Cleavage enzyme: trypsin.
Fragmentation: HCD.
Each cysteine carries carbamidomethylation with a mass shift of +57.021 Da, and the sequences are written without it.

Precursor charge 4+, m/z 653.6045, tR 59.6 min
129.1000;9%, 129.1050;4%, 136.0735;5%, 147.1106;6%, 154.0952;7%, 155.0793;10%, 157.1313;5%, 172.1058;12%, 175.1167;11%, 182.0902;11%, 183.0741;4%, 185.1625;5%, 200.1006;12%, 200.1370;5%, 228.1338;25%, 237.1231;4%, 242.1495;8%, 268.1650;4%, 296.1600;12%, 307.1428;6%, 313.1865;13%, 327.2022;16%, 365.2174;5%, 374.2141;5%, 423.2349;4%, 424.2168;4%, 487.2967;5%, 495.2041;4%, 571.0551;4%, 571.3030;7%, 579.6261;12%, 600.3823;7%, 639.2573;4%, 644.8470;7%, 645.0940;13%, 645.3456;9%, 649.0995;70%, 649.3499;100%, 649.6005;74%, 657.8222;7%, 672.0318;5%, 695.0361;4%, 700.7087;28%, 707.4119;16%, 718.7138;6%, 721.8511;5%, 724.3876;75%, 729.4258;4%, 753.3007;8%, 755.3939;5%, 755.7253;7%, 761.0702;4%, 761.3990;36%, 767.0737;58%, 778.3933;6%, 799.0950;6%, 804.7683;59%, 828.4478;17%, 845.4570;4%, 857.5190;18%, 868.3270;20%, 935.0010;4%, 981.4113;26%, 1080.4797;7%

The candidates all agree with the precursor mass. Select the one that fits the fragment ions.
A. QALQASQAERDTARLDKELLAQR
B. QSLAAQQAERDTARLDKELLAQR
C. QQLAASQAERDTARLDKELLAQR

QALQASQAERDTARLDKELLAQR (A).

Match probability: 99%
Peaks accounted for:
* 175.12 = y1
* 374.21 = y3
* 487.30 = y4
* 600.38 = y5
* 729.43 = y6
* 365.22 = y6 2+
* 857.52 = y7
* 707.41 = y12 2+
* 700.71 = y18 3+
* 724.39 = y19 3+
* 767.07 = y20 3+
* 804.77 = y21 3+
* 828.45 = y22 3+
* 200.10 = b2
* 313.19 = b3
* 182.09 = b2-H2O
* 183.07 = b2-NH3
* 296.16 = b3-NH3
* 423.23 = b4-H2O
* 424.22 = b4-NH3
* 172.11 = a2
* 649.10 = prec-H2O 4+
* 649.35 = prec-NH3 4+
* 242.15 = int LQ
* 649.60 = prec-NH3 4+ isotope